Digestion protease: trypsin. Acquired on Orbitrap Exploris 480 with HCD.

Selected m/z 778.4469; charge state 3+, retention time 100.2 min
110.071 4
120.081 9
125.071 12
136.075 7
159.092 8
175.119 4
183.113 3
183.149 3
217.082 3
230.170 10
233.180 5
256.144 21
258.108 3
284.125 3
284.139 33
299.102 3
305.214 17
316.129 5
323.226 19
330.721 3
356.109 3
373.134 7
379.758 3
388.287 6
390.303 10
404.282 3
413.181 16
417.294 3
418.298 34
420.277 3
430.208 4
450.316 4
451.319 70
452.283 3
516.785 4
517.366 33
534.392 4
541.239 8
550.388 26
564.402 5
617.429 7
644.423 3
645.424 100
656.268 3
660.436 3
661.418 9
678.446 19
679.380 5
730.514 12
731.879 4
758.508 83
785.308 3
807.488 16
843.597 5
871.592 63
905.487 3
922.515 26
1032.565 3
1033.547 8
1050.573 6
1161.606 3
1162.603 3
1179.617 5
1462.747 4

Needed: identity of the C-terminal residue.
The residue is lysine (K).

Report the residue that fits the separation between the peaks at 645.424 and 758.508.
The residue matching the gap of 113.084 is leucine or isoleucine (L/I), residue mass 113.084.

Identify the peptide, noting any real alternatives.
{"(tmtpro)-IVQILPWEQN(deam)EQVK(tmtpro)": "firm"}

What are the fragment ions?
  159.09 imm. W
  256.14 internal-PW-28
  258.11 internal-EQ
  284.14 internal-PW
  305.21 intact tag
  316.13 internal-WE
  373.13 internal-EQN(deam)
  390.30 a1
  413.18 internal-PWE
  418.30 b1
  451.32 y1
  452.28 internal-QILP
  516.79 y6-18^2
  517.37 b2
  541.24 internal-PWEQ
  550.39 y2
  617.43 a3
  645.42 b3
  656.27 internal-PWEQN(deam)
  660.44 y3-18
  661.42 y3-17
  678.45 y3
  730.51 a4
  731.88 y9^2
  758.51 b4
  785.31 internal-PWEQN(deam)E
  807.49 y4
  843.60 a5
  871.59 b5
  905.49 y5-17
  922.52 y5
  1032.57 y6-18
  1033.55 y6-17
  1050.57 y6
  1161.61 y7-18
  1162.60 y7-18 M+1
  1179.62 y7
  1462.75 y9